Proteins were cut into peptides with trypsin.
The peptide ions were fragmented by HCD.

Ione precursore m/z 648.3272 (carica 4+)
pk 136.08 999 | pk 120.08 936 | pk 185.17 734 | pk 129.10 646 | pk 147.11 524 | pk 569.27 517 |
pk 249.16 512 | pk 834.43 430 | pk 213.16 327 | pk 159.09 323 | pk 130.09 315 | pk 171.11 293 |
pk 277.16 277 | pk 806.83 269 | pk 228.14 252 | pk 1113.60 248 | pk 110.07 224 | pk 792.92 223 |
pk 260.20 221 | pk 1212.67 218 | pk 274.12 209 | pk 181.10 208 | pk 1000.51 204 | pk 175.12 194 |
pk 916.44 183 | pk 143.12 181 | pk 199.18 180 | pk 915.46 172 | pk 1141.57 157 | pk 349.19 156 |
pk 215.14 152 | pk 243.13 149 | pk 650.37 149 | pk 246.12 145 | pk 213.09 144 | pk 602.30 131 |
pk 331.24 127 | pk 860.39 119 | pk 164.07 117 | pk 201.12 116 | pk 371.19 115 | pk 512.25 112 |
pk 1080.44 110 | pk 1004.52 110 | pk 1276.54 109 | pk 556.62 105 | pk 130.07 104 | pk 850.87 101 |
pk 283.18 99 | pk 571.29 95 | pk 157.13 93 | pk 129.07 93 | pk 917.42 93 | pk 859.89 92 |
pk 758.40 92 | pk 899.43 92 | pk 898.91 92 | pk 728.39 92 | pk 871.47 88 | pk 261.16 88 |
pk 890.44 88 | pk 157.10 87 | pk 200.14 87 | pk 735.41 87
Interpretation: IYIEQFEPDVSKHDMDAQIALK
Probability: 0.90
Precursor mass error: +0.5 ppm
Explained intensity: 43%
Bond coverage: 8 of 21
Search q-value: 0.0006
Observed mass: 2589.280 Da
Order taken from the database: I1-Y2, I3-E7, P8-D9, V10-K12, D14-I19
Marked peaks: 136.08 -> imm Y, 120.08 -> imm F, 129.10 -> y1-H2O, 147.11 -> y1, 249.16 -> a2, 834.43 -> y15++, 130.09 -> y1-NH3, 277.16 -> b2, 110.07 -> imm H, 260.20 -> y2, 1141.57 -> y10, 331.24 -> y3, 371.19 -> int. IEQ, 1004.52 -> y9, 556.62 -> y15+++, 571.29 -> y10++, 728.39 -> y13++, 871.47 -> y8-H2O, 890.44 -> y16-NH3++